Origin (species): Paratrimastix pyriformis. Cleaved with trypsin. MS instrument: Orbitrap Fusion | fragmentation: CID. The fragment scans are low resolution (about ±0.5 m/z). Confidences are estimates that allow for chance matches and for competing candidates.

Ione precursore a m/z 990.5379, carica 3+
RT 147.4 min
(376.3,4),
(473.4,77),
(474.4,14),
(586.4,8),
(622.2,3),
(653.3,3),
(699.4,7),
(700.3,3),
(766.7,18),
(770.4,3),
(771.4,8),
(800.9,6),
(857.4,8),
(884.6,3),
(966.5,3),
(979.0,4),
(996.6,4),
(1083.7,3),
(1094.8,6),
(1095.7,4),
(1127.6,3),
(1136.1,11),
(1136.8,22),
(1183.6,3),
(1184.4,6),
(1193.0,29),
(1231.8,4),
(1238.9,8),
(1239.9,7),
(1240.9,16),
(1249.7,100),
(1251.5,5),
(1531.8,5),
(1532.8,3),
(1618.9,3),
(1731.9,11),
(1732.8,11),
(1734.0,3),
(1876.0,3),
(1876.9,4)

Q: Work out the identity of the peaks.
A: 376.3 = y1 +K(+229.16) | 473.4 = y2 +P | 586.4 = y3 +I | 699.4 = y4 +L | 884.6 = y6 +NA | 1094.8 = y8 +PL | 1238.9 = y10 +GS | 771.4 = b5 | 996.6 = b7 +PQ | 1083.7 = b8 +S | 1531.8 = b12 | 766.7 = b12(2+) | 1618.9 = b13 +S | 1731.9 = b14 +I | 1876.0 = b16 +GS | 1136.1 = b20(2+) | 1193.0 = b21(2+) +L | 800.9 = b13-H2O(2+) | 857.4 = b14-H2O(2+) | 1183.6 = b21-H2O(2+) | 474.4 = y2 iso1 | 700.3 = y4 iso1 | 1095.7 = y8 iso1 | 1239.9 = y10 iso1 | 1532.8 = b12 iso1 | 1732.8 = b14 iso1 | 1876.9 = b16 iso1

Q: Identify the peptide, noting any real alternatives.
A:
1. (+229.16)-LAENNPQSFDDASIGSPLNALIPK(+229.16)	almost certain, 99%